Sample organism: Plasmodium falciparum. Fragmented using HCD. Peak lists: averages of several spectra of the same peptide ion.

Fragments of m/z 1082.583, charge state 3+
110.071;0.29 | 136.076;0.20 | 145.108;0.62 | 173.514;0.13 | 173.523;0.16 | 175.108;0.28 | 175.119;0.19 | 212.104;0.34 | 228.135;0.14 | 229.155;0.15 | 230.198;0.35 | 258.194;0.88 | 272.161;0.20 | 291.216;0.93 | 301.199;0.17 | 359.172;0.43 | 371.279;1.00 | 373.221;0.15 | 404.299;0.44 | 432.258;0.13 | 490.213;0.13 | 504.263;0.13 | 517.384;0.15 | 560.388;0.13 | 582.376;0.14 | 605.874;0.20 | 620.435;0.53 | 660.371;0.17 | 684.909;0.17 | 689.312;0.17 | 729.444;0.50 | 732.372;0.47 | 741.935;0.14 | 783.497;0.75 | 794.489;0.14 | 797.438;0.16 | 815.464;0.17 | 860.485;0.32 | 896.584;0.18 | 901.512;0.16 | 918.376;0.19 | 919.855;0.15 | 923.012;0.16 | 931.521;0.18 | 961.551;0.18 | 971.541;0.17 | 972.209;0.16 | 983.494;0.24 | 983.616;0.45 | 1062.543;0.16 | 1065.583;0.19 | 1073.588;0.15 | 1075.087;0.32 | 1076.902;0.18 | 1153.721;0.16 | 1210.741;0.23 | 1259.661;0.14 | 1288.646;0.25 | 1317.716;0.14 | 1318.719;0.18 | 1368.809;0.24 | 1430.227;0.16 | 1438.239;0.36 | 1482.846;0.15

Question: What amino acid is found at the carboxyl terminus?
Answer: Lysine, i.e. K.

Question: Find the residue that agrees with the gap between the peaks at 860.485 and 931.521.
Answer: The residue matching the gap of 71.036 is alanine (A), residue mass 71.037.

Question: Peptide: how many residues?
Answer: Residues: 27.

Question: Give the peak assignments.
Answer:
291.216 → y1 +K[iTRAQ4plex]
620.435 → y3 +GK[iTRAQ4plex]
783.497 → y4 +Y
896.584 → y5 +I
983.616 → y6 +S
1153.721 → y8 +GL
1210.741 → y9 +G
605.874 → y9^2+
1368.809 → y11 +GT
684.909 → y11^2+
1482.846 → y12 +N
741.935 → y12^2+
815.464 → y13^2+ +F
923.012 → y15^2+ +TN
1065.583 → y18^2+ +GDI
1438.239 → y25^2+
258.194 → b1 +[iTRAQ4plex]-I
371.279 → b2 +I
582.376 → b4 +PN
729.444 → b5 +F
860.485 → b6 +M
931.521 → b7 +A
1288.646 → b11
230.198 → a1
1076.902 → prec-17^3+
212.104 → internal PN
228.135 → internal GGL
359.172 → internal PNF
490.213 → internal PNFM
689.312 → internal PNFMAQ
136.076 → Y immonium
145.108 → intact tag

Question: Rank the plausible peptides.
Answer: [iTRAQ4plex]-IIPNFMAQGGDITNFNGTGGLSIYGK[iTRAQ4plex]K[iTRAQ4plex]
Conf.: confident

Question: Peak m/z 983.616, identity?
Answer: m/z 983.616 is identified as y6, representing the last 6 residues (SIYGKK), charge 1+.

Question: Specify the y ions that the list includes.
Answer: y1, y3, y4, y5, y6, y8, y9, y11, y12, y13, y15, y18 and y25.

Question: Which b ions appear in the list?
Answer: b1, b2, b4, b5, b6, b7 and b11.